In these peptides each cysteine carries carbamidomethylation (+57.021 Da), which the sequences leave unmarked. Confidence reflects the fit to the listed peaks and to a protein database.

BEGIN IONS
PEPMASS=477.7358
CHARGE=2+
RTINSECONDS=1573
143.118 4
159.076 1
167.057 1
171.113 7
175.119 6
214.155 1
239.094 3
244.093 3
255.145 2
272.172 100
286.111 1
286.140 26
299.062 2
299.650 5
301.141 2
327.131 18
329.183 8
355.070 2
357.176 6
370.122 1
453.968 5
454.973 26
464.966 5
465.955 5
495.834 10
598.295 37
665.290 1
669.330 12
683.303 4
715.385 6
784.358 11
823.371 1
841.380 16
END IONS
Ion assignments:
m/z 143.118: a2
m/z 171.113: b2
m/z 175.119: y1
m/z 244.093: GDA internal
m/z 255.145: y2-NH3
m/z 272.172: y2
m/z 286.140: b3
m/z 299.650: y5²⁺
m/z 327.131: PND internal
m/z 329.183: a4
m/z 357.176: b4
m/z 598.295: y5
m/z 665.290: b7-H2O
m/z 669.330: y6
m/z 683.303: b7
m/z 784.358: y7
m/z 823.371: y8-H2O
m/z 841.380: y8
ID: LGDAPNDPR [very high]
Modifications: none
Elemental formula: C39H63N13O15
Theoretical neutral mass: 953.4567 Da
Cleavages seen: 6 of 8
Stretches of unproven order: P5-D7

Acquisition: Species sampled: Homo sapiens. Method used for fragmentation: HCD.